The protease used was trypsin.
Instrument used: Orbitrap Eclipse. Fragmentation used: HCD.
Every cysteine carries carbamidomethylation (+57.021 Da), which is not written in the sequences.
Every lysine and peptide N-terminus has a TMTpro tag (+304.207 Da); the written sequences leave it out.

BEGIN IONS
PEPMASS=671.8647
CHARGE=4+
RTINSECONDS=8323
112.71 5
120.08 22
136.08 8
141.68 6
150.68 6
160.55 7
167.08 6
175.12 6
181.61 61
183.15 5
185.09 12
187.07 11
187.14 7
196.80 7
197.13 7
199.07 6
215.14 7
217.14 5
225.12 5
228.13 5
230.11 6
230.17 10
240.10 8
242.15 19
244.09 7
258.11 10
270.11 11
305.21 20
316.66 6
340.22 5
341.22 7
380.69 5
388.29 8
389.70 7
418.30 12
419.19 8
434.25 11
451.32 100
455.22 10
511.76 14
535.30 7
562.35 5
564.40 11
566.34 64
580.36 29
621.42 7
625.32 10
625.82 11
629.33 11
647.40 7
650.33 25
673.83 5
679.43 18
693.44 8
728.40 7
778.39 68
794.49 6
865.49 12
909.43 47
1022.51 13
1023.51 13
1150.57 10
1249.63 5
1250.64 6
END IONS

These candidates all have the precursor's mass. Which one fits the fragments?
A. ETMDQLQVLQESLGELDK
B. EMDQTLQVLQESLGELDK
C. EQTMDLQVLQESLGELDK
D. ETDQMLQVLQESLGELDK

Option D, ETDQMLQVLQESLGELDK. b and y ions matched: 11 for A, 10 for B, 10 for C and 13 for D.

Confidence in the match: very high
Peak annotations:
451.32  y(1)
566.34  y(2)
679.43  y(3)
340.22  y(3) 2+
865.49  y(5)
434.25  b(1)
535.30  b(2)
650.33  b(3)
778.39  b(4)
909.43  b(5)
1022.51  b(6)
1150.57  b(7)
1249.63  b(8)
187.07  int. GE
228.13  int. QV
230.11  int. QE-CO
240.10  int. QE-H2O
242.15  int. LQ
244.09  int. DQ
258.11  int. QE
341.22  int. LQV
305.21  tag ion
1023.51  b(6) 13C
1250.64  b(8) 13C